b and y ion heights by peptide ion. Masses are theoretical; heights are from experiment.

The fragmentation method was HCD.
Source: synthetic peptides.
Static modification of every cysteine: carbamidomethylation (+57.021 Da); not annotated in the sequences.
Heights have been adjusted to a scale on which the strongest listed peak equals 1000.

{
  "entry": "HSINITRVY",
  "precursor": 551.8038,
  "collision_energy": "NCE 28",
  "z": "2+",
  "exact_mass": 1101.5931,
  "MZ": [965.54, 921.53, 878.51, 822.46, 765.43, 666.36, 651.38, 565.31, 538.30, 461.27, 452.23, 439.76, 437.25, 411.73, 338.18, 333.68, 281.15, 225.10, 182.08],
  "I": [950, 14, 763, 10, 458, 16, 120, 110, 217, 311, 61, 3, 45, 252, 169, 8, 29, 1000, 54],
  "annotation": ["y8", "b8", "y7", "b7", "y6", "b6", "y5", "b5", "y4", "b8(2+)", "b4", "y7(2+)", "y3", "b7(2+)", "b3", "b6(2+)", "y2", "b2", "y1"]
}

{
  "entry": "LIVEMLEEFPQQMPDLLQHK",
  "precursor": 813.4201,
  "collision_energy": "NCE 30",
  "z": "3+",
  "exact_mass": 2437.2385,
  "MZ": [1610.80, 1481.76, 1334.69, 1237.64, 1109.58, 1106.54, 1057.01, 992.49, 981.52, 957.50, 926.97, 870.42, 850.48, 828.45, 805.90, 753.43, 741.38, 699.41, 667.85, 638.40, 619.32, 586.33, 525.31, 491.26, 455.29, 425.74, 412.23, 326.24, 284.17, 227.18, 147.11],
  "I": [18, 85, 659, 39, 120, 112, 82, 105, 333, 85, 95, 72, 1000, 42, 40, 52, 290, 51, 618, 209, 13, 126, 123, 44, 209, 134, 119, 160, 197, 886, 62],
  "annotation": ["y13", "y12", "y11", "y10", "y9", "y18(2+)", "y17(2+)", "y16(2+)", "y8", "b8", "y15(2+)", "y14(2+)", "y7", "b7", "y13(2+)", "y6", "y12(2+)", "b6", "y11(2+)", "y5", "y10(2+)", "b5", "y4", "y8(2+)", "b4", "y7(2+)", "y3", "b3", "y2", "b2", "y1"]
}

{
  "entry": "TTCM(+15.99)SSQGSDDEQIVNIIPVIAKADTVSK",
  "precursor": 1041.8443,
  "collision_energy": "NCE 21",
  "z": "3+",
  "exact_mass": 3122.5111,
  "MZ": [1995.86, 1381.20, 1307.68, 1264.17, 1241.75, 1220.65, 1156.62, 1128.66, 1128.11, 1084.59, 841.02, 819.46, 812.29, 784.47, 734.94, 677.92, 621.38, 597.20, 564.83, 510.17, 434.26, 234.14, 203.10],
  "I": [63, 68, 210, 226, 129, 191, 562, 1000, 111, 120, 64, 107, 127, 113, 135, 55, 237, 164, 594, 110, 65, 59, 44],
  "annotation": ["b18", "y26(2+)", "y25(2+)", "y24(2+)", "y12", "y23(2+)", "y22(2+)", "y11", "y21(2+)", "y20(2+)", "y16(2+)", "y8", "b7", "y15(2+)", "y14(2+)", "y13(2+)", "y12(2+)", "b5", "y11(2+)", "b4", "y4", "y2", "b2"]
}

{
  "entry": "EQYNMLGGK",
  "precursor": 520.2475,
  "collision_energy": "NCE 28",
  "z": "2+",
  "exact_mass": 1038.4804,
  "MZ": [910.45, 782.39, 619.32, 505.28, 391.70, 374.24, 261.16, 258.11, 204.13, 147.11],
  "I": [16, 1000, 532, 337, 132, 404, 753, 161, 137, 73],
  "annotation": ["y8", "y7", "y6", "y5", "y7(2+)", "y4", "y3", "b2", "y2", "y1"]
}

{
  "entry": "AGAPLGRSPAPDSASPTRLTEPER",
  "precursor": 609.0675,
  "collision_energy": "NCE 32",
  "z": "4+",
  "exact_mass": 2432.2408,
  "MZ": [1017.02, 905.95, 878.48, 862.43, 813.91, 807.45, 788.08, 778.39, 769.07, 745.39, 744.39, 729.86, 713.04, 710.39, 675.34, 672.35, 668.34, 656.34, 631.30, 628.83, 623.36, 604.30, 593.31, 549.80, 530.26, 519.26, 501.27, 439.75, 410.24, 404.23, 401.21, 366.87, 355.70, 297.16, 200.10, 175.12, 129.07],
  "I": [4, 19, 125, 33, 28, 13, 112, 480, 58, 1000, 8, 285, 455, 15, 507, 479, 5, 12, 9, 96, 7, 4, 140, 85, 6, 302, 4, 13, 15, 22, 100, 9, 4, 15, 91, 79, 146],
  "annotation": ["b21(2+)", "y17(2+)", "b10", "y16(2+)", "y15(2+)", "b9", "y23(3+)", "y14(2+)", "y22(3+)", "y21(3+)", "y6", "y13(2+)", "y20(3+)", "b8", "y19(3+)", "y12(2+)", "b15(2+)", "y18(3+)", "y5", "y11(2+)", "b7", "y17(3+)", "y10(2+)", "y9(2+)", "y4", "y14(3+)", "y8(2+)", "b10(2+)", "b5", "b9(2+)", "y3", "y9(3+)", "b8(2+)", "b4", "b3", "y1", "b2"]
}

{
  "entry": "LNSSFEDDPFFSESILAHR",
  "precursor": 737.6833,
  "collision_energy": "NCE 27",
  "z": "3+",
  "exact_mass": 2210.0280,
  "MZ": [1303.68, 1059.56, 992.46, 948.94, 912.49, 905.43, 831.89, 825.46, 767.37, 709.86, 696.42, 652.34, 530.28, 496.30, 383.21, 315.17, 312.18, 228.13, 175.12],
  "I": [207, 250, 1000, 467, 411, 736, 593, 199, 512, 222, 258, 828, 180, 265, 261, 204, 148, 632, 359],
  "annotation": ["y11", "y9", "y17(2+)", "y16(2+)", "y8", "y15(2+)", "y14(2+)", "y7", "y13(2+)", "y12(2+)", "y6", "y11(2+)", "y9(2+)", "y4", "y3", "b3", "y2", "b2", "y1"]
}

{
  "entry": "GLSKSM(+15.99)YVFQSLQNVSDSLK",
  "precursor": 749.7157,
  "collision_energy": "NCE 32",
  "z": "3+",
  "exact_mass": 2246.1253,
  "MZ": [1365.70, 1218.63, 1090.57, 1029.51, 1003.54, 890.46, 882.44, 783.37, 762.40, 648.36, 622.80, 620.31, 549.29, 462.26, 441.72, 392.19, 347.23, 260.20, 258.14, 171.11, 147.11],
  "I": [181, 221, 831, 292, 434, 799, 738, 745, 1000, 385, 142, 311, 790, 250, 159, 191, 351, 99, 68, 184, 322],
  "annotation": ["y12", "y11", "y10", "b9", "y9", "y8", "b8", "b7", "y7", "y6", "b11(2+)", "b6", "y5", "y4", "b8(2+)", "b7(2+)", "y3", "y2", "b3", "b2", "y1"]
}

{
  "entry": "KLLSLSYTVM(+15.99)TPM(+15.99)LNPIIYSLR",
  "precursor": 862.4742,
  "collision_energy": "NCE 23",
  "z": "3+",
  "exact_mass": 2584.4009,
  "MZ": [1433.78, 1332.73, 1253.68, 1235.68, 1152.63, 1088.65, 1024.56, 1005.60, 975.56, 906.53, 862.95, 861.52, 840.45, 790.91, 749.39, 717.39, 666.87, 651.38, 642.42, 627.34, 618.34, 576.82, 555.39, 538.30, 488.28, 431.26, 375.24, 175.12],
  "I": [11, 69, 86, 31, 36, 26, 11, 40, 61, 22, 1000, 158, 42, 16, 29, 46, 189, 29, 15, 24, 15, 11, 20, 39, 11, 30, 13, 18],
  "annotation": ["y12", "y11", "b11", "y10", "b10", "y9", "b18(2+)", "b9", "y8", "b8", "b15(2+)", "y7", "y14(2+)", "y13(2+)", "b13(2+)", "y12(2+)", "y11(2+)", "y5", "b6", "b11(2+)", "y10(2+)", "b10(2+)", "b5", "y4", "y8(2+)", "y7(2+)", "y3", "y1"]
}

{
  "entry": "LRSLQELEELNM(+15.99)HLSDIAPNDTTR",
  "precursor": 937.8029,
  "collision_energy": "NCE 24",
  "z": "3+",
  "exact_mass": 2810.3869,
  "MZ": [1472.74, 1268.62, 1211.66, 1202.60, 1098.58, 1089.52, 1055.04, 1019.52, 1002.49, 969.54, 962.98, 905.46, 887.46, 861.95, 857.41, 805.40, 800.87, 774.37, 703.34, 670.33, 377.21, 175.12],
  "I": [139, 89, 187, 333, 176, 1000, 301, 298, 217, 121, 456, 137, 425, 627, 174, 522, 80, 580, 720, 89, 278, 229],
  "annotation": ["b12", "b22(2+)", "b10", "y11", "b9", "y10", "b18(2+)", "b17(2+)", "y9", "b8", "b16(2+)", "b15(2+)", "y8", "b14(2+)", "y15(2+)", "b13(2+)", "y14(2+)", "y7", "y6", "y12(2+)", "y3", "y1"]
}

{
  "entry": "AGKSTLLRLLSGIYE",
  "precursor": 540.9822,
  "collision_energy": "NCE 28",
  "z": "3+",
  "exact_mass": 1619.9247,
  "MZ": [1310.82, 1197.73, 1053.68, 940.59, 827.51, 737.44, 671.41, 655.91, 599.37, 570.86, 558.32, 527.34, 470.80, 445.24, 414.26, 344.19, 311.12, 257.16, 148.06, 129.07],
  "I": [43, 111, 16, 18, 20, 238, 14, 1000, 741, 59, 33, 88, 33, 9, 19, 17, 821, 19, 641, 8],
  "annotation": ["b13", "b12", "b10", "b9", "b8", "b14(2+)", "b7", "b13(2+)", "b12(2+)", "b11(2+)", "b6", "b10(2+)", "b9(2+)", "b5", "b8(2+)", "b4", "y2", "b3", "y1", "b2"]
}

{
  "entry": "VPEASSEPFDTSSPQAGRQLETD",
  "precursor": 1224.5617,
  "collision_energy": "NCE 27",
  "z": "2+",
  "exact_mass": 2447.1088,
  "MZ": [1748.81, 1504.69, 1389.66, 1334.57, 1288.61, 1247.54, 1201.58, 1175.03, 1160.51, 1158.04, 1126.50, 1114.55, 1107.52, 1061.98, 1059.46, 1043.00, 1026.46, 986.46, 944.44, 889.44, 874.91, 818.40, 761.38, 700.31, 605.28, 571.27, 484.24, 397.21, 326.17, 197.13],
  "I": [248, 74, 279, 125, 168, 25, 188, 411, 94, 236, 21, 548, 453, 132, 293, 200, 23, 135, 141, 145, 223, 299, 25, 1000, 21, 110, 198, 162, 106, 76],
  "annotation": ["y16", "y14", "y13", "b13", "y12", "b12", "y11", "y22(2+)", "b11", "b22(2+)", "y21(2+)", "y10", "b21(2+)", "y20(2+)", "b10", "b20(2+)", "y19(2+)", "b19(2+)", "b9", "y8", "y16(2+)", "y7", "y6", "b7", "y5", "b6", "b5", "b4", "b3", "b2"]
}

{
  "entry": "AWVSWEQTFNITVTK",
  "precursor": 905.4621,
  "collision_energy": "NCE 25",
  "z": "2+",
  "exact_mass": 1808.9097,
  "MZ": [1552.80, 1453.73, 1366.70, 1180.62, 1051.58, 923.52, 822.47, 776.90, 675.40, 630.30, 448.28, 444.22, 357.19, 258.12, 248.16, 147.11],
  "I": [258, 1000, 328, 626, 442, 300, 214, 235, 113, 69, 295, 125, 268, 945, 220, 96],
  "annotation": ["y13", "y12", "y11", "y10", "y9", "y8", "y7", "y13(2+)", "y6", "b5", "y4", "b4", "b3", "b2", "y2", "y1"]
}

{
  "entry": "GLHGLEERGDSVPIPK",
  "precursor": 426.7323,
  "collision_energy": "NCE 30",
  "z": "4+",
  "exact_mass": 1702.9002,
  "MZ": [1151.54, 1064.51, 736.36, 625.81, 607.32, 576.28, 549.30, 532.76, 478.28, 475.25, 454.30, 446.74, 384.52, 365.19, 357.25, 308.17, 244.17, 227.65, 171.11, 147.11],
  "I": [18, 10, 4, 68, 20, 694, 10, 383, 35, 14, 314, 15, 22, 40, 49, 154, 1000, 273, 4, 87],
  "annotation": ["b11", "b10", "b7", "b12(2+)", "b6", "b11(2+)", "y10(2+)", "b10(2+)", "b5", "b9(2+)", "y4", "b8(2+)", "b11(3+)", "b4", "y3", "b3", "y2", "y4(2+)", "b2", "y1"]
}